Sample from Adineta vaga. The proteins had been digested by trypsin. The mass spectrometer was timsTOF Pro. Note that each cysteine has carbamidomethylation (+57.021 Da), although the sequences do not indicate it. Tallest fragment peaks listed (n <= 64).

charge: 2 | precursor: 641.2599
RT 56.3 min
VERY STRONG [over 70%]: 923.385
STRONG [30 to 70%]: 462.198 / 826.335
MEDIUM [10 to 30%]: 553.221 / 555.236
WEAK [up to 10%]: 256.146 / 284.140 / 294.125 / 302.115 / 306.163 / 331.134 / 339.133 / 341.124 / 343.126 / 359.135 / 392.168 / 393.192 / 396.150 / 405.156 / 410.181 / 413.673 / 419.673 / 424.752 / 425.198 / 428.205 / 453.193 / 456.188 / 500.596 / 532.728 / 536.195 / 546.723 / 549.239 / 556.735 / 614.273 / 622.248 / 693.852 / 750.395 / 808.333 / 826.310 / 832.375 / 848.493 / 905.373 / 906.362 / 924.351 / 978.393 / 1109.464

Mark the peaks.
{"int. WP-CO": 256.146, "int. WP": 284.140, "int. DW": 302.115, "y2": 306.163, "b3-H2O": 341.124, "b3": 359.135, "y3": 393.192, "y6-NH3^2": 405.156, "y6^2": 413.673, "y7-H2O^2": 453.193, "b4": 456.188, "y7^2": 462.198, "y4-NH3": 536.195, "y8-NH3^2": 546.723, "y4": 553.221, "y8^2": 555.236, "y5-H2O": 622.248, "y6-H2O": 808.333, "y6": 826.335, "y7-H2O": 905.373, "y7-NH3": 906.362, "y7": 923.385, "y8": 1109.464}

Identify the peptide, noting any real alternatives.
GDWPWSCSMR, probability 0.99